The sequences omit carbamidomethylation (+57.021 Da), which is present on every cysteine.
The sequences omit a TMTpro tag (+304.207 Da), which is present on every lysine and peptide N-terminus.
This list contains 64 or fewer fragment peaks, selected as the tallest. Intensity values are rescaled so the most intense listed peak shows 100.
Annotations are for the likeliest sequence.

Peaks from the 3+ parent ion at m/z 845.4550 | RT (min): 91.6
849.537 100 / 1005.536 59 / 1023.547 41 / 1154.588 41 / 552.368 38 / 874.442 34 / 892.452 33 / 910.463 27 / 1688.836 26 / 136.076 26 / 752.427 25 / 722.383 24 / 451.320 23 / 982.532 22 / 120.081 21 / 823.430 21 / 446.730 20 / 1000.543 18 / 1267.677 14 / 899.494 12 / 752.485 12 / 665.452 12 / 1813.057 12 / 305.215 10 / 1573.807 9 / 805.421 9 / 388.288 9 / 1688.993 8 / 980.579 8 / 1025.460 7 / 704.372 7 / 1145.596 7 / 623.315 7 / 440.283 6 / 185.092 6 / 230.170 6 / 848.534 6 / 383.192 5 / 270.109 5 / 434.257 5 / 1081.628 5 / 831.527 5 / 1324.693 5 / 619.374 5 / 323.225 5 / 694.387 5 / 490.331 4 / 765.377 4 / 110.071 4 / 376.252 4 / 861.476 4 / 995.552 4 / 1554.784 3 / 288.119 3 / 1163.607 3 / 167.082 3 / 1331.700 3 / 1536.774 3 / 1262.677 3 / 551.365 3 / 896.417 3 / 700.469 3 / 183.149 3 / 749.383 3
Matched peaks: 451.32 [y1 +K]; 552.37 [y2 +T]; 665.45 [y3 +I]; 752.49 [y4 +S]; 849.54 [y5 +P]; 980.58 [y6 +M]; 1081.63 [y7 +T]; 376.25 [b1 +A]; 623.32 [b3 +CS]; 722.38 [b4 +V]; 823.43 [b5 +T]; 910.46 [b6 +S]; 1023.55 [b7 +L]; 1154.59 [b8 +M]; 1267.68 [b9 +L]; 1324.69 [b10 +G]; 1554.78 [b12 +ET]; 831.53 [y5-H2O]; 704.37 [b4-H2O]; 805.42 [b5-H2O]; 892.45 [b6-H2O]; 1005.54 [b7-H2O]; 1536.77 [b12-H2O]; 694.39 [a4]; 995.55 [a7]; 167.08 [int. PS-H2O]; 185.09 [int. PS]; 270.11 [int. GET-H2O]; 288.12 [int. GET]; 305.22 [whole tag]
First choice: ACSVTSLMLGETMPSITK
Certainty: 99%
Mods: only the fixed ones
Elemental formula: C96[13C]14H190N22[15N]4O34S3
Bond coverage: 16 of 17
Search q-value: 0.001
Protein's organism: Rattus norvegicus
Measured neutral mass: 2533.343 Da
Cleavage: one end was not made by the enzyme
Residues the ladder does not order: C2-S3

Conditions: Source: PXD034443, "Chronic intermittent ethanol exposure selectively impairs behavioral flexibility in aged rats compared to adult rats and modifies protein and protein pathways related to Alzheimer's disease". The sample derives from Rattus norvegicus. For digestion, trypsin was used. Measurements were performed with Q Exactive HF as the instrument.